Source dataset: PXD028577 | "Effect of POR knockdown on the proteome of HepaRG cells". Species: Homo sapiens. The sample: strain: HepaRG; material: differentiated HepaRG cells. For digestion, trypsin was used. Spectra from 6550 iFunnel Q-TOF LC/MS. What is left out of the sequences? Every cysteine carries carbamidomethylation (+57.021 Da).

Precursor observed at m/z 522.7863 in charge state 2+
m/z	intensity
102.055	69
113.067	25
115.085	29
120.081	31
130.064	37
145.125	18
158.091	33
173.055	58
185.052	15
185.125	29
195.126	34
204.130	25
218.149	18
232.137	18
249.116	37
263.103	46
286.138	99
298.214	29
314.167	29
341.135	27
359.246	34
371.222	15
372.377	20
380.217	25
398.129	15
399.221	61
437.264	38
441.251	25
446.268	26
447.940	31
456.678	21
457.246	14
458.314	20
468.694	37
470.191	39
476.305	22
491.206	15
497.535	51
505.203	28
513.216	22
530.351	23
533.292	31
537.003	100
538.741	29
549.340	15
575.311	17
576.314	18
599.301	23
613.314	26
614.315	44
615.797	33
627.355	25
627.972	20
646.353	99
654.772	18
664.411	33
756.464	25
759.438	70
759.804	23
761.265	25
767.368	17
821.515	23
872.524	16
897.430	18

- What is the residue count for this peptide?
  9 residues long.

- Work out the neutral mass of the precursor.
  1043.558 Da, calculated as (m/z − 1.00728) × 2.

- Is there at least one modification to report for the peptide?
  Yes, this peptide carries carbamylation on the N-terminus.

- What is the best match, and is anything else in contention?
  {"(carb)-EILAELTGR": 0.90}

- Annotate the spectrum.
  232.137 → y2
446.268 → y4
575.311 → y5
646.353 → y6
759.438 → y7
380.217 → y7²⁺
872.524 → y8
173.055 → b1
286.138 → b2
399.221 → b3
599.301 → b5
158.091 → y1-NH3
371.222 → a3
298.214 → internal ILA
314.167 → internal LAE
102.055 → immonium E

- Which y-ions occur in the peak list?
  y2, y4, y5, y6, y7 and y8.

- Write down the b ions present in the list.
  b1, b2, b3 and b5.

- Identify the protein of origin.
  Pyruvate dehydrogenase E1 component subunit alpha, somatic form, mitochondrial (PDHA1, P08559), residues 133 to 141.